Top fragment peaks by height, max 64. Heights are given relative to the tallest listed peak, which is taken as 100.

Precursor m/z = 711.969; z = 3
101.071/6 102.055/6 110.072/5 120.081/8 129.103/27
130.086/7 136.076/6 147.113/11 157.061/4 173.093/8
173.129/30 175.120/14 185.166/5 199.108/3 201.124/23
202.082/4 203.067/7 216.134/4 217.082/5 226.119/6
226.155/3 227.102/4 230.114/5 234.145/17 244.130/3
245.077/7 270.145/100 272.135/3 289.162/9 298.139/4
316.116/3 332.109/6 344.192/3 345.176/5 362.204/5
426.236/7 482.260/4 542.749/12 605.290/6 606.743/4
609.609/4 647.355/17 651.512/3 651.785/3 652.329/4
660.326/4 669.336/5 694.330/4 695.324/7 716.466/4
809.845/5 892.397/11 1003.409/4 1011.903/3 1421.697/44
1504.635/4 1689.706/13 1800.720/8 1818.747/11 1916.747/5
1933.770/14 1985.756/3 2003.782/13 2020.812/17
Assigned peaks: 147.113 is y1 +K, 234.145 is y2 +S, 362.204 is y3 +Q, 605.290 is y5 +NE, 1504.635 is y13, 809.845 is y14²⁺ +N, 1689.706 is y15 +A, 1818.747 is y16 +E, 1933.770 is y17 +D, 2020.812 is y18 +S, 201.124 is b2 +IS, 129.103 is y1-H2O, 130.086 is y1-NH3, 216.134 is y2-H2O, 344.192 is y3-H2O, 345.176 is y3-NH3, 173.093 is y3-NH3²⁺, 1916.747 is y17-NH3, 2003.782 is y18-NH3, 298.139 is b3-H2O, 173.129 is a2, 316.116 is internal DEA, 332.109 is internal SDE, 101.071 is imm Q, 102.055 is imm E, 120.081 is imm F
Candidate peptides:
- ISDEANSNFNQGTENEQSK, carrying a sodium ion in place of a proton (+21.982 Da) at an undetermined site 0.90
Taxon: Homo sapiens
Neutral mass: 2132.885 Da

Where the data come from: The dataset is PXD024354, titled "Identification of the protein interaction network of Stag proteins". The sample material stems from Homo sapiens. Sample conditions: strain: HCT116 RAD21-mAID-mClover OsTIR1; material: chromatin-bound protein immunoprecipitate. The proteins were cleaved with trypsin. What were the spectra measured on? Q Exactive. Where isotope peaks gave a fragment's charge, it was converted to its singly charged m/z.